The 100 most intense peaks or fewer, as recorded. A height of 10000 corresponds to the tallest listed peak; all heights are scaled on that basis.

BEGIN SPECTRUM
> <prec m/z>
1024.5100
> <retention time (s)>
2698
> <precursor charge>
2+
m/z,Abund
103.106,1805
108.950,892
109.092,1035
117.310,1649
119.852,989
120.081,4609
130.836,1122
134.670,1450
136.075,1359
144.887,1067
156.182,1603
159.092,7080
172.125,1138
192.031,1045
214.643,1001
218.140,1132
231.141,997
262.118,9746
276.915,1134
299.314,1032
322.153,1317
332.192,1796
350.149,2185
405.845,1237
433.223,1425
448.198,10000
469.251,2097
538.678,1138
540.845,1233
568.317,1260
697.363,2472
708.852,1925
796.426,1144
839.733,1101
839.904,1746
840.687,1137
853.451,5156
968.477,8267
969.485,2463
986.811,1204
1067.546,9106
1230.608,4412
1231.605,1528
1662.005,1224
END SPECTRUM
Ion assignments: 120.081 (imm(F)) | 136.075 (imm(Y)) | 159.092 (imm(W)) | 322.153 (internal-WY-CO) | 332.192 (y3+) | 350.149 (internal-WY) | 469.251 (y4+) | 568.317 (y5+) | 697.363 (y6+) | 708.852 (y12++) | 796.426 (y7+) | 853.451 (y8+) | 968.477 (y9+) | 969.485 (y9+ 13C) | 1067.546 (y10+) | 1230.608 (y11+) | 1231.605 (y11+ 13C)
Putative IDs:
* EVQFKWYVDGVEVHNAK (near certain, 99%)
Calculated monoisotopic mass: 2047.0163 Da
Precursor mass error: -5.3 ppm
Bond coverage: 10 of 16
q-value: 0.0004
From protein: Immunoglobulin heavy constant gamma 3 (IGHG3, P01860)
Protein positions: 202-218
Specificity: one end was not made by the enzyme

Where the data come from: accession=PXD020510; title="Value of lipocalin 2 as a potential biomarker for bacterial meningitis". Taxon: Homo sapiens. The sample: material: cerebrospinal fluid. Digested with trypsin. MS/MS acquired on Q Exactive HF.